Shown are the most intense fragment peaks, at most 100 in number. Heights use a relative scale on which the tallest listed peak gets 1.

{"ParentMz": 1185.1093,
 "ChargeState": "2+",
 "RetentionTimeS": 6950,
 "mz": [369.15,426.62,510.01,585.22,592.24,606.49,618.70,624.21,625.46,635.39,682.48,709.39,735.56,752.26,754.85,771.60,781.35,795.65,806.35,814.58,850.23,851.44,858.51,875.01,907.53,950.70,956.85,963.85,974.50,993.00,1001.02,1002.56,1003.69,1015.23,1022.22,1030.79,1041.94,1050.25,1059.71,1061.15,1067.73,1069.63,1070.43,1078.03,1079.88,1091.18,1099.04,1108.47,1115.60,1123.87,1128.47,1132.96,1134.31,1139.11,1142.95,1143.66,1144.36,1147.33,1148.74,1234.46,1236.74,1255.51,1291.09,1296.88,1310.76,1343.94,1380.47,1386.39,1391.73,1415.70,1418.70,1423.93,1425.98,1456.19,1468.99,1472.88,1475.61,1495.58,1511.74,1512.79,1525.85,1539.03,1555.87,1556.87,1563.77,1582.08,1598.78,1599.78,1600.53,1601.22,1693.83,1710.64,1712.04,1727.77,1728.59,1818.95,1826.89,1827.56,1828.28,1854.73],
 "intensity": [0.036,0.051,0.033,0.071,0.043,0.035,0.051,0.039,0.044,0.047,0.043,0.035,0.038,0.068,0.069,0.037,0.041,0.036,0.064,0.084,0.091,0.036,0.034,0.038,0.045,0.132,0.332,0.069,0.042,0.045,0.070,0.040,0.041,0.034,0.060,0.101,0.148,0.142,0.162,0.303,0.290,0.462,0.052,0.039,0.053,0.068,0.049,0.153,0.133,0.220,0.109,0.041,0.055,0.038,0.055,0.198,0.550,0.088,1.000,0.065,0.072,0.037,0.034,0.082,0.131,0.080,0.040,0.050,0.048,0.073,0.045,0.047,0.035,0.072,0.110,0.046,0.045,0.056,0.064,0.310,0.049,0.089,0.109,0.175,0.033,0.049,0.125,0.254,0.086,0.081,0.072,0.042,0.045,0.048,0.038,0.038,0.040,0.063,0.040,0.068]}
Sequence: DAGVTVVESPAK(carb)IGSTMFELFK
How sure: speculative
Precursor neutral mass: 2368.204 Da
Labelled peaks:
y6 814.58
y8 1002.56
y9 1059.71
y11 1343.94
y13 1511.74
y14 1598.78
y15 1727.77
y16 1826.89
b8 771.60
b9 858.51
b13 1310.76
b16 1555.87
y15 13C 1728.59

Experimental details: Species in the dataset: Triticum aestivum and [Pennisetum] glaucum subsp. monodii. Recorded for this sample: extract: total protein, SDS-PAGE pre-fractionated, in-gel tryptic digest. Proteins were digested with trypsin. Instrument = LTQ Orbitrap Elite; fragmentation = CID. Fragment tolerance: 0.5 m/z.